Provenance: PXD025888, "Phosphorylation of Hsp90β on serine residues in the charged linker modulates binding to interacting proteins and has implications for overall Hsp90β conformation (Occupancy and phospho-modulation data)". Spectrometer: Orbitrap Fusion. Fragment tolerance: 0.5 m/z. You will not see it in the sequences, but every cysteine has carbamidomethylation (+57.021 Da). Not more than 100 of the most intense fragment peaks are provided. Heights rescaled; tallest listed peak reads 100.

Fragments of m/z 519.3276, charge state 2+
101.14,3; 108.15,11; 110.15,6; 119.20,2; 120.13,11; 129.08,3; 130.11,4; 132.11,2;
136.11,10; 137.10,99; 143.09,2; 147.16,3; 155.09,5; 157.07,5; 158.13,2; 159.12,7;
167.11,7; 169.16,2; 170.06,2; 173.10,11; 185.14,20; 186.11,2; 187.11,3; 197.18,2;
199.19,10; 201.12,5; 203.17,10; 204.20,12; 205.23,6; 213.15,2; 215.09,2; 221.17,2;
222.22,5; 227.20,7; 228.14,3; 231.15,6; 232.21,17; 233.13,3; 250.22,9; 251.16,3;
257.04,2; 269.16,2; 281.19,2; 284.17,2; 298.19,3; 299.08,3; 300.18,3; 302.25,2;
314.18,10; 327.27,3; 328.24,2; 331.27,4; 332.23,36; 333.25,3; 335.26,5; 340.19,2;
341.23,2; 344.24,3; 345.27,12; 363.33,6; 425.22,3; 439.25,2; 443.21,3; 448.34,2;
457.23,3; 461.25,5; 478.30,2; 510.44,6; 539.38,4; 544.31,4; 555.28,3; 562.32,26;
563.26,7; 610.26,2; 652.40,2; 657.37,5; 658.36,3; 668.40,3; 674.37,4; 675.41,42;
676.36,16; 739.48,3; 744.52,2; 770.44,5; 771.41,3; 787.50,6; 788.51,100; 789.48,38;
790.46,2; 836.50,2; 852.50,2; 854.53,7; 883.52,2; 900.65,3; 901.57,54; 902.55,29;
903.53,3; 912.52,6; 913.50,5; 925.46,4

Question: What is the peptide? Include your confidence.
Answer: K(+8)LLLTEFR(+10)
Certainty: secure, 99%

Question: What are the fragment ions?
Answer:
788.51  y6
901.57  y7
675.41  y5
789.48  y6 13C
332.23  y2
902.55  y7 13C
562.32  y4
185.14  y1
232.21  b2-H2O
676.36  y5 13C
345.27  b3-H2O
120.13  Imm-F
314.18  y2-H2O
250.22  b2
167.11  y1-H2O
563.26  y4 13C
363.33  b3
770.44  y6-H2O
222.22  a2
461.25  y3
657.37  y5-H2O
544.31  y4-H2O
443.21  y3-H2O
836.50  b7-NH3
883.52  y7-H2O

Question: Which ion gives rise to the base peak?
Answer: The peak at m/z 788.51 belongs to y6, i.e. the last 6 residues (LLTEFR), charge 1+.